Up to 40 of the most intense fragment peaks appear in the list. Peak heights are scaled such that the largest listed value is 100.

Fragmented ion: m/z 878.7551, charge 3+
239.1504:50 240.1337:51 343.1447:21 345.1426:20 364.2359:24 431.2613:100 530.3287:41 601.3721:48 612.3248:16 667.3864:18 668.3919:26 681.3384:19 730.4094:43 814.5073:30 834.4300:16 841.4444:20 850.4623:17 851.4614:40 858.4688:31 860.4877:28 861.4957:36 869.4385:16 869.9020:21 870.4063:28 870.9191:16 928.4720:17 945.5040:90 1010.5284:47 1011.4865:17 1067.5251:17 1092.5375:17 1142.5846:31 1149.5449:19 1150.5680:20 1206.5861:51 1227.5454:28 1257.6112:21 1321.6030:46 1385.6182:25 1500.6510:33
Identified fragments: [(431.2613, "y(4)"), (530.3287, "y(5)"), (601.3721, "y(6)"), (730.4094, "y(7)"), (858.4688, "y(8)"), (945.5040, "y(9)"), (1092.5375, "y(10)"), (1149.5449, "y(11)"), (1206.5861, "y(12)"), (1321.6030, "y(13)"), (841.4444, "y(8)-NH3"), (928.4720, "y(9)-NH3"), (1142.5846, "y(12)-CH4SO"), (1257.6112, "y(13)-CH4SO"), (239.1504, "b(2)-H2O"), (240.1337, "b(2)-NH3"), (681.3384, "b(6)-NH3"), (850.4623, "b(8)-H2O"), (1067.5251, "b(10)-NH3"), (343.1447, "internal-PMN"), (345.1426, "internal-TQN(deam)")]
Candidates, best first: {"QKPMNVGLSETQN(deam)GGM(ox)SQEAVGNIK": "90%"}
Elemental formula: C107H180N32O41S2
Monoisotopic mass: 2633.2425 Da
Cleavages seen: 10 of 24
Precursor neutral mass: 2633.243 Da
Residues the ladder does not order: Q1-Q12, G22-K25

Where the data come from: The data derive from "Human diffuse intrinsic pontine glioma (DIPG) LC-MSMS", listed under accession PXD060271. The biological material was derived from Homo sapiens. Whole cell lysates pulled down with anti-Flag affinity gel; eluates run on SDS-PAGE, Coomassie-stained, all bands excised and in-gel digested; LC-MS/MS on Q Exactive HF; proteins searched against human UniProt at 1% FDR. Enzyme used for proteolysis: trypsin. Which instrument and fragmentation? Q Exactive HF and HCD.